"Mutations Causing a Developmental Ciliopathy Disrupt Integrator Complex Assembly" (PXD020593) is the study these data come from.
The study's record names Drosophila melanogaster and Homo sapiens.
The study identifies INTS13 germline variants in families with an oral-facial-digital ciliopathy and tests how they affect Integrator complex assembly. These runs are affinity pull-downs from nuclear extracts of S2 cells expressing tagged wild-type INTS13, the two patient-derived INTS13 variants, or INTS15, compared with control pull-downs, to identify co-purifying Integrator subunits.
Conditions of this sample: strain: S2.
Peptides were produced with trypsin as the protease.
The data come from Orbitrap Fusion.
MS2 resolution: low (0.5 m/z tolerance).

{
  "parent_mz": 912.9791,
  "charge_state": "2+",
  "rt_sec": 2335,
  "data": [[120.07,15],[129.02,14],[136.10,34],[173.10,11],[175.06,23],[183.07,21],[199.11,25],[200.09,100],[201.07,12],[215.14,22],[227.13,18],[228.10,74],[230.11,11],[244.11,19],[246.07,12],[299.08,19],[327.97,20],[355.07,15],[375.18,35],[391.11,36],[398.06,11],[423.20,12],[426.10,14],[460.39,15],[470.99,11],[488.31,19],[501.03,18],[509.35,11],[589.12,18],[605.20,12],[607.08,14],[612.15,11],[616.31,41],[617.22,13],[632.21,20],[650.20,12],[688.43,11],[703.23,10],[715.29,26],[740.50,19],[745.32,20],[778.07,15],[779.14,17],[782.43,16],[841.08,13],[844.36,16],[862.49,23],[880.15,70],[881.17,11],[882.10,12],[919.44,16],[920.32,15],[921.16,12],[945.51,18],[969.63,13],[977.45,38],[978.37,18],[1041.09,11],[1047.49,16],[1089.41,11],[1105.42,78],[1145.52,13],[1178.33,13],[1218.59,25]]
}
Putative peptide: NIYSELQDFVQLSLR
Estimated probability: 99%
Modified residues: none | Elemental formula: C82H129N21O26 | Monoisotopic mass: 1823.9418 Da | Precursor error: +1.0 ppm | Bond coverage: 11 of 14 | Precursor neutral mass: 1823.944 Da
Peak assignments: {"a2+": 200.09, "y9+": 1105.42, "b2+": 228.10, "y5+": 616.31, "y8+": 977.45, "b3+": 391.11, "y3+": 375.18, "imm Y": 136.10, "y6+": 715.29, "y10+": 1218.59, "y1+": 175.06, "y7+": 862.49, "y4+": 488.31, "y8+ isotope": 978.37, "b5-H2O+": 589.12, "imm F": 120.07, "b5+": 607.08, "y5+ isotope": 617.22, "b6-NH3+": 703.23}